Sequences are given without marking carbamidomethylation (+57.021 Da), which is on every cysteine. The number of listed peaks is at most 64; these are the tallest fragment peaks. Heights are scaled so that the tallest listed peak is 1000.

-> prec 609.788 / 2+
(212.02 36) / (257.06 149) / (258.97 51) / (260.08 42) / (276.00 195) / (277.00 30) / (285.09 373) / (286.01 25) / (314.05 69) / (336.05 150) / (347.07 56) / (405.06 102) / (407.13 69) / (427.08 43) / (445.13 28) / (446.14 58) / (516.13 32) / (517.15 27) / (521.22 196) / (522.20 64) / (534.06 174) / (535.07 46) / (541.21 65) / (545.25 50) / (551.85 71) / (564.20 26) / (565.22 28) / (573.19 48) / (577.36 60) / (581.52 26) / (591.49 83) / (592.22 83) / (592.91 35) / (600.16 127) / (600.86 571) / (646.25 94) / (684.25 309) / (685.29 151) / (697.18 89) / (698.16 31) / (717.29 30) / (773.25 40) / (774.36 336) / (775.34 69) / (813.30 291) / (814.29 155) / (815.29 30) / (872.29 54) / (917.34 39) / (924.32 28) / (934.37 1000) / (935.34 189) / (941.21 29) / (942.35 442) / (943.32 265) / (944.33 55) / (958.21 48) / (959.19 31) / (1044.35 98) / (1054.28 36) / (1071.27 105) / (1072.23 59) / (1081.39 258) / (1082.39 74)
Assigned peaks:
- 347.07: y3
- 446.14: y4
- 545.25: y5
- 646.25: y6
- 717.29: y7
- 774.36: y8
- 934.37: y9
- 1081.39: y10
- 541.21: y10^2
- 285.09: b2
- 445.13: b3
- 573.19: b5
- 773.25: b7
- 872.29: b8
- 1044.35: b10
- 917.34: y9-NH3
- 427.08: b3-H2O
- 257.06: a2
- 600.86: p-H2O^2
- 775.34: y8 isotope
- 935.34: y9 isotope
- 1082.39: y10 isotope
Interpretation: HFCGATVVGDR, probability 0.99
Modifications: only the fixed ones | Formula: C51H79N17O16S | Theoretical neutral mass: 1217.5611 Da | Bonds covered: 9 of 10 | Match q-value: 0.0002 | Measured neutral mass: 1217.561 Da

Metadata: Conditions of this sample: run type: standard; material: synthetic tryptic peptide pool. Data were collected with CID fragmentation on Orbitrap Fusion ETD. Fragment tolerance: 0.5 m/z. Material: synthetic peptides.